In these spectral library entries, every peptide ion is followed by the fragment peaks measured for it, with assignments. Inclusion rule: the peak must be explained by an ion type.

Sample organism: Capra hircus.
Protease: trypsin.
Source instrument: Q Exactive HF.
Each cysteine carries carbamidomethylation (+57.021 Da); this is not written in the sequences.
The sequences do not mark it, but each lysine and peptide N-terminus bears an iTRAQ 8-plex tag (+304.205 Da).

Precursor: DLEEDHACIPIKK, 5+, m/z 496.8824
<peaks>
102.055/24 imm. E
110.071/100 imm. H
133.043/8 imm. C(cam)
305.208/17 tag ion
420.235/93 b1
442.309/78 y2²⁺
451.314/52 y1
498.850/16 y3²⁺
513.241/9 b6-H2O²⁺
522.250/78 b6²⁺
533.320/22 b2
547.377/47 y4²⁺
557.768/55 b7²⁺
637.783/72 b8²⁺
662.360/13 b3
791.404/11 b4
906.432/66 b5
</peaks>
Probability correct: 99%

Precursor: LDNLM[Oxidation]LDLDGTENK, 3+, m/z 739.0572
<peaks>
305.208/19 tag ion
418.292/33 b1
451.313/43 y1
533.322/39 b2
565.357/33 y2
647.362/100 b3
694.399/18 y3
732.450/16 a4
760.447/66 b4
843.488/15 b5-CH4SO
907.475/19 b5
1135.609/13 b7
</peaks>
Probability correct: 99%

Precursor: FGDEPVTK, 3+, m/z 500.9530
<peaks>
102.055/41 imm. E
424.279/8 a1
451.315/64 y1
509.300/13 b2
552.363/90 y2
624.325/100 b3
651.435/13 y3
725.374/31 a4
748.477/8 y4
753.369/91 b4
</peaks>
Probability correct: 99%

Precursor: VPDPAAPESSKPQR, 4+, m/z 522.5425
<peaks>
175.119/20 y1
240.135/12 int PAA
400.231/25 y3
404.277/100 b1
503.798/25 y6²⁺
568.329/15 y7²⁺
616.356/73 b3
616.847/62 y8²⁺
652.368/15 y9²⁺
1232.686/10 y8
</peaks>
Probability correct: 90%

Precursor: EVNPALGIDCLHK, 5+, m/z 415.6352
<peaks>
102.055/10 imm. E
110.071/87 imm. H
133.043/10 imm. C(cam)
143.118/22 int LG-CO
169.097/16 int PA
171.113/19 int LG
214.119/26 int VN
294.690/39 y2²⁺
305.208/24 tag ion
431.249/12 y4²⁺
434.251/100 b1
451.315/47 y1
488.759/20 y5²⁺
533.319/51 b2
573.815/19 y7²⁺
588.372/42 y2
630.351/12 y8²⁺
647.363/64 b3
</peaks>
Probability correct: 99%